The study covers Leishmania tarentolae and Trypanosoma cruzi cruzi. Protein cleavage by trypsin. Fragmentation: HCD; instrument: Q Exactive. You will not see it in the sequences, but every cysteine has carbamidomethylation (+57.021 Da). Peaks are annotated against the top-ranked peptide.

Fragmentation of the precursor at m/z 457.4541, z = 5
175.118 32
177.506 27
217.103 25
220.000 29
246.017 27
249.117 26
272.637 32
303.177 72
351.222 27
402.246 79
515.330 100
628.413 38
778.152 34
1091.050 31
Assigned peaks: y1 at 175.12, y3 at 303.18, y4 at 402.25, y5 at 515.33, y6 at 628.41
Peptide: CDVRPISILHETPHLLVAGR [90%]
Modifications: only the fixed ones | Elemental formula: C100H167N31O28S | Theoretical neutral mass: 2282.2318 Da | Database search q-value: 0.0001 | Taxon: Leishmania tarentolae | Measured neutral mass: 2282.234 Da | Residues whose order the peaks leave open: C1-H14, A18-G19